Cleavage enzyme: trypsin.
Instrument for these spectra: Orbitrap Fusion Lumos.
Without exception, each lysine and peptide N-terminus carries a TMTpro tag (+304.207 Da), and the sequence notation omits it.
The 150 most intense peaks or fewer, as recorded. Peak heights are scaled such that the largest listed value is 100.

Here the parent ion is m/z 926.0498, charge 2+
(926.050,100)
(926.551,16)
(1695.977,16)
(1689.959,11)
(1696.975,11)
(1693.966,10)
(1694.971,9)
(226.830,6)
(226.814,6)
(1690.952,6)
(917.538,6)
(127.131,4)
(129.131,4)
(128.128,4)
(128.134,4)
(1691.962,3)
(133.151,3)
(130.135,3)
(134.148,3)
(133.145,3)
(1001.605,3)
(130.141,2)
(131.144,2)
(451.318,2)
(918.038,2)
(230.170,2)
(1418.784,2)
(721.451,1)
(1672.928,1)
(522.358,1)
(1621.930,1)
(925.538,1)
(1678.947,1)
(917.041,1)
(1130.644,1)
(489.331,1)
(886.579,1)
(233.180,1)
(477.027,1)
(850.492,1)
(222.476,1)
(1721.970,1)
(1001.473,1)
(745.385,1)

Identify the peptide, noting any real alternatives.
{"AIQIRDEAQAK": "very strong"}

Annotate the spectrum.
127.131  reporter
128.128  reporter
128.134  reporter
129.131  reporter
130.135  reporter
130.141  reporter
131.144  reporter
133.145  reporter
133.151  reporter
134.148  reporter
451.318  y1
489.331  b2
522.358  y2
721.451  y4
850.492  y5
886.579  b5
917.041  p-H2O 2+
917.538  p-NH3 2+
918.038  p-NH3 2+ isotope
926.050  p 2+
926.551  p 2+ isotope
1001.605  b6
1130.644  b7

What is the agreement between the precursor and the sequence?
Compared with the calculated m/z (926.0508), the error amounts to -1.1 ppm.